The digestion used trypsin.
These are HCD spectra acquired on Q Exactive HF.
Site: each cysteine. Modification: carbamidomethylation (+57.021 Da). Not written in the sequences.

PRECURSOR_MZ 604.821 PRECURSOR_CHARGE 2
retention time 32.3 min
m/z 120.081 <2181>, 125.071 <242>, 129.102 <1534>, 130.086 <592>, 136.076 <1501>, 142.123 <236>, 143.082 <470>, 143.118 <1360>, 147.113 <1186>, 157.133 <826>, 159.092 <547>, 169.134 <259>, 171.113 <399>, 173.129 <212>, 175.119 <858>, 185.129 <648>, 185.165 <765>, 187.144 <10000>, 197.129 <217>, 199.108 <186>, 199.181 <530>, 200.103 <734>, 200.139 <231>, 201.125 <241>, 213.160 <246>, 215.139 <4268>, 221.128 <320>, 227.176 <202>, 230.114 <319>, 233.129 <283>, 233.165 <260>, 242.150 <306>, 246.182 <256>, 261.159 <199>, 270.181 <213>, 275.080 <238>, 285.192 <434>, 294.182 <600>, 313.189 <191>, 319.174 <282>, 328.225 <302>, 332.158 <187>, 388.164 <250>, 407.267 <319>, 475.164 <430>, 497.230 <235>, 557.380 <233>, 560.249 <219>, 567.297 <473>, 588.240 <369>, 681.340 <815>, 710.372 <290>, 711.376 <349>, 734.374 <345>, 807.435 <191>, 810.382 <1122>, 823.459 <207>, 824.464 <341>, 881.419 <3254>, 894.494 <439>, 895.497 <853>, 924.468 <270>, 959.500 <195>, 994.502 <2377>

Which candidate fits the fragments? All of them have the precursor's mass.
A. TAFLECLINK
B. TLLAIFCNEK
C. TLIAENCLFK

TLIAENCLFK, listed as C. Matched b and y ions stand at 2 for A, 6 for B and 10 for C.

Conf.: 99%
Fragment ions:
147.113,y1
294.182,y2
407.267,y3
567.297,y4
681.340,y5
810.382,y6
881.419,y7
994.502,y8
215.139,b2
328.225,b3
129.102,y1-H2O
130.086,y1-NH3
197.129,b2-H2O
187.144,a2
157.133,internal IA-CO
185.129,internal IA
199.181,internal LI-CO
227.176,internal LI
233.165,internal LF-CO
261.159,internal LF
275.080,internal NC
388.164,internal NCL
475.164,internal AENC
120.081,F immonium